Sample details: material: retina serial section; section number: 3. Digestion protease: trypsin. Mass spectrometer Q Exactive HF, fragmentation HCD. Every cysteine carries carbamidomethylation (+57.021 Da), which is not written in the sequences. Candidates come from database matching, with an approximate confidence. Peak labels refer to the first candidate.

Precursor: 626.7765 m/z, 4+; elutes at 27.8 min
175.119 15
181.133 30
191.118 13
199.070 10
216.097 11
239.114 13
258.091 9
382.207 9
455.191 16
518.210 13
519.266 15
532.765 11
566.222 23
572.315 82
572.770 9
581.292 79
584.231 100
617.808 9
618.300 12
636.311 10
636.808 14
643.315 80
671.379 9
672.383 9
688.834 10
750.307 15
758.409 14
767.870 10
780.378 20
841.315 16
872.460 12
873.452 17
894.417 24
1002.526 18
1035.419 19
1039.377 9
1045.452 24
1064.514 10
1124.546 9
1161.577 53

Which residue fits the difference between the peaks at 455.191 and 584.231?
For a gap of 129.040, the match is glutamate (E), with residue mass 129.043.

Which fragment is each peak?
mz,ion
175.119,y1
643.315,y5
780.378,y6
894.417,y7
1064.514,y9
532.765,y9++
1161.577,y10
581.292,y10++
688.834,y12++
767.870,y14++
239.114,b2
455.191,b4
584.231,b5
841.315,b7
636.311,y11-H2O++
636.808,y11-NH3++
566.222,b5-H2O
1039.377,b9-H2O
216.097,internal-SQ
258.091,internal-PC
382.207,internal-PGIN
519.266,internal-PGINH

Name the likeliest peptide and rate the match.
HTTDEPCESASQPGINHPENQR
ID confidence: 99%

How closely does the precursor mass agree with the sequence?
theoretical_mz=626.7768; error=-0.5 ppm.

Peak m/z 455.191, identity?
Peak m/z 455.191 -> b4: the first 4 residues (HTTD), charge 1+.

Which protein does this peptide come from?
Uncharacterized protein (Pdzph1, Q8BGR1, Mus musculus), residues 264 to 285.